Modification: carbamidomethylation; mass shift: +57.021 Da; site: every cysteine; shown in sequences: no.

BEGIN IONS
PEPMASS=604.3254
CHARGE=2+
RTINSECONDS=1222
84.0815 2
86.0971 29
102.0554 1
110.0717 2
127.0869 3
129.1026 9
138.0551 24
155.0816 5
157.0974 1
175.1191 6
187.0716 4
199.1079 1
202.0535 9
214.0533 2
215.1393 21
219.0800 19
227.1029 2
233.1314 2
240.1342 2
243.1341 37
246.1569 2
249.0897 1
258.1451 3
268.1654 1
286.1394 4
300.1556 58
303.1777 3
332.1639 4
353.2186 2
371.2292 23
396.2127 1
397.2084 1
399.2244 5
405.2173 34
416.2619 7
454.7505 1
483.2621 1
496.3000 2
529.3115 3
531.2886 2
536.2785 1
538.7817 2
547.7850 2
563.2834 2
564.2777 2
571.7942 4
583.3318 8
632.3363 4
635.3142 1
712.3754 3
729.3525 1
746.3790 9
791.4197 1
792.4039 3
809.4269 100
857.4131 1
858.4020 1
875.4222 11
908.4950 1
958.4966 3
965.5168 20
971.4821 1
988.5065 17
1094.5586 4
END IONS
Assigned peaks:
175.12 y1 +R
246.16 y2 +A
496.30 y4 +HL
583.33 y5 +S
809.43 y7 +PE
405.22 y7++
908.50 y8 +V
454.75 y8++
965.52 y9 +G
483.26 y9++
1094.56 y10 +E
547.79 y10++
243.13 b2 +IE
300.16 b3 +G
399.22 b4 +V
791.42 y7-H2O
792.40 y7-NH3
396.21 y7-H2O++
538.78 y10-H2O++
215.14 a2
371.23 a4
129.10 internal-GV-CO
157.10 internal-GV
187.07 internal-EG
199.11 internal-PE-CO
227.10 internal-PE
286.14 internal-EGV
564.28 internal-PESHL
635.31 internal-PESHLA
86.10 imm L/I
102.06 imm E
110.07 imm H
Possible peptides:
- IEGVPESHLAR	0.99
Mods: none; Formula: C52H86N16O17; Monoisotopic mass: 1206.6357 Da; Mass error: +0.5 ppm; Intensity explained: 72%; Bonds covered: 8 of 10; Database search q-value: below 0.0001; Taxon: Photorhabdus laumondii; Residues the ladder does not order: P5-E6, H8-L9

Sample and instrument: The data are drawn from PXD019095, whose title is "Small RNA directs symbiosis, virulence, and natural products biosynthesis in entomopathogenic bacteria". The biological material was derived from Photorhabdus laumondii. Digestion enzyme: trypsin. The instrument in this experiment was Q Exactive.